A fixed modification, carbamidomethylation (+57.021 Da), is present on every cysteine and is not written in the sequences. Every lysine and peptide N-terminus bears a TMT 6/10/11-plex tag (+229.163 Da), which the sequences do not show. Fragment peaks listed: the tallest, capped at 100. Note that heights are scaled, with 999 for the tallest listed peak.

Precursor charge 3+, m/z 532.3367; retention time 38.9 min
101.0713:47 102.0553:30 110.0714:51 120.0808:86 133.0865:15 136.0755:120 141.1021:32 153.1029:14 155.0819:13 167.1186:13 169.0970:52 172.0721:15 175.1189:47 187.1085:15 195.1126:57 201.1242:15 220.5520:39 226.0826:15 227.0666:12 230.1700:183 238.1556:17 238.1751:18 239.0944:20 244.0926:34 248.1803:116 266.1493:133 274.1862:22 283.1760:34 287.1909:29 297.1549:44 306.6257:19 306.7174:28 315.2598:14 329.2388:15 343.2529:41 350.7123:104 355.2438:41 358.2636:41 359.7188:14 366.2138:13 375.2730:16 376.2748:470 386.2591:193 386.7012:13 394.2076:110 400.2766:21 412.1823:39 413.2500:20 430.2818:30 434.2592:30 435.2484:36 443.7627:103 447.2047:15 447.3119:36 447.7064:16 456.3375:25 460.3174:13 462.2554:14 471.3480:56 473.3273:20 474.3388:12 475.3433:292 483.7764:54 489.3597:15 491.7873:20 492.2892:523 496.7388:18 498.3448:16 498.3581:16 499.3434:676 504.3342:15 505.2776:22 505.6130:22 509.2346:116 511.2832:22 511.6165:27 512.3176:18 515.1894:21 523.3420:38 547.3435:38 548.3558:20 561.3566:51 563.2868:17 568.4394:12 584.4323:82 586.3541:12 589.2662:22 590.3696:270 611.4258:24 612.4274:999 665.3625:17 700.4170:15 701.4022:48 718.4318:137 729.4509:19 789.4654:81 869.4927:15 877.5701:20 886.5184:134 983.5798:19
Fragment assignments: 101.07 = imm(Q), 141.10 = int. PA-CO, 167.12 = int. PP-CO, 169.10 = int. PA, 195.11 = int. PP, 230.17 = whole tag, 238.18 = y2(2+), 244.09 = int. QD, 266.15 = int. PPA, 287.19 = b1, 297.15 = int. PAQ, 350.71 = y4-H2O(2+), 358.26 = a2, 359.72 = y4(2+), 376.27 = y1, 386.26 = b2, 394.21 = int. PPAQ, 412.18 = int. PAQD, 435.25 = y6-NH3(2+), 443.76 = y6(2+), 471.35 = a3, 475.34 = y2, 483.78 = y7-NH3(2+), 492.29 = y7(2+), 499.34 = b3, 509.23 = int. PPAQD, 584.43 = a4, 590.37 = y3, 612.43 = b4, 700.42 = y4-H2O, 701.40 = y4-NH3, 718.43 = y4, 789.47 = y5, 869.49 = y6-NH3, 877.57 = b7, 886.52 = y6, 983.58 = y7
Call: GVIIPPAQDVK, probability 99%
Formula: C68[13C]8H129N15[15N]2O19
Calculated mass: 1593.9860 Da
Error: +1.4 ppm
Cleavages seen: 10 of 10
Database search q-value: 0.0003
Species: Oceanidesulfovibrio marinus

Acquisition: The biological material was derived from Oceanidesulfovibrio marinus. Conditions of this sample: run type: fraction series; strain: CS1; material: cells. Digested with trypsin. Data were collected with HCD fragmentation on Q Exactive Plus.